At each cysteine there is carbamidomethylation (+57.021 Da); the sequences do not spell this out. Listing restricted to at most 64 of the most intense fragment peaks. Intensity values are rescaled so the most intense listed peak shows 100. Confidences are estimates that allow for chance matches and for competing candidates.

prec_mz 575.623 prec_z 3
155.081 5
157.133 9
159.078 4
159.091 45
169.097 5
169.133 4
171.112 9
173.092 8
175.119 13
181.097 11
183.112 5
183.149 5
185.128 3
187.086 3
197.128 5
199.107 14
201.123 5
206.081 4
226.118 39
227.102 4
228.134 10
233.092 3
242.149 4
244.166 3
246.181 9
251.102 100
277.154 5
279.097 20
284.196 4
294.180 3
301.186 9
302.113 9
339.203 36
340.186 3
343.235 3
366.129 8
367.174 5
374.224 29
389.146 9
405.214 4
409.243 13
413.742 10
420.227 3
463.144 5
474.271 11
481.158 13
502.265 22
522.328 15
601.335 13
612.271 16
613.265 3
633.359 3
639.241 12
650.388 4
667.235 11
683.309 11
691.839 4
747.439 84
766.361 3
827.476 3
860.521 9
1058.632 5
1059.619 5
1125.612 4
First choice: DYSDWPTIPQLYVK (very high)
PTMs: none; Theoretical neutral mass: 1723.8457 Da; Matched intensity: 74%; Bond coverage: 10 of 13; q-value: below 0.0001; Taxon: Ruegeria pomeroyi; Precursor neutral mass: 1723.847 Da; Residues whose order the peaks leave open: D1-Y2, P6-T7, V13-K14
Assignments: 246.181 is y2, 409.243 is y3, 522.328 is y4, 650.388 is y5, 747.439 is y6, 374.224 is y6^2, 860.521 is y7, 1058.632 is y9, 279.097 is b2, 366.129 is b3, 481.158 is b4, 667.235 is b5, 633.359 is y5-NH3, 463.144 is b4-H2O, 251.102 is a2, 639.241 is a5, 171.112 is internal PT-CO, 181.097 is internal PT-H2O, 199.107 is internal PT, 226.118 is internal PQ, 242.149 is internal QL, 277.154 is internal LY, 302.113 is internal DW, 339.203 is internal IPQ, 389.146 is internal SDW, 405.214 is internal QLY, 502.265 is internal PQLY, 601.335 is internal PQLYV, 159.091 is Imm-W

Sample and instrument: The study covers Alteromonas macleodii and Ruegeria pomeroyi DSS-3. Sample conditions: strain: DSS-3; material: cells; medium: acetate. The protease here was trypsin. Instrument | Orbitrap Fusion.